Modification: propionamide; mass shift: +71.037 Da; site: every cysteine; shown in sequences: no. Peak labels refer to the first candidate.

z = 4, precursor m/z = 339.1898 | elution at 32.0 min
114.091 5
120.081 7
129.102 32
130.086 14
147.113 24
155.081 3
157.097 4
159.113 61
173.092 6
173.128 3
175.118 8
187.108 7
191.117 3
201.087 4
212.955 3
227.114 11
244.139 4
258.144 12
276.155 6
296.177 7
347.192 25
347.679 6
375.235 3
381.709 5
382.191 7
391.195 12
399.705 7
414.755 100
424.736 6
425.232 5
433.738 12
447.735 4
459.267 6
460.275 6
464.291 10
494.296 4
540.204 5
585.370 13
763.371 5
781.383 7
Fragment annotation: 129.10 y_1-H2O | 130.09 y_1-NH3 | 147.11 y_1 | 258.14 y_2-H2O | 276.16 y_2 | 347.19 y_3 | 347.68 b_6²⁺ | 382.19 b_7-H2O²⁺ | 391.20 b_7²⁺ | 447.74 b_8²⁺ | 460.28 y_4 | 763.37 b_7-H2O | 781.38 b_7
Rank 1: LKAEHDSILAEK (confidence 0.99)
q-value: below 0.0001; Protein: Threonine--tRNA ligase 1, cytoplasmic (TARS1, Q3ZBV8); Taxon: Bos taurus; Precursor neutral mass: 1352.730 Da; Residues whose order the peaks leave open: L1-D6

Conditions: The material is from Bos taurus. Sample conditions: strain: German Holstein; material: kidney cortex and medulla; medium: total mixed ration, 15% crude protein. The proteins had been digested by trypsin. Mass spectrometer: Q Exactive HF.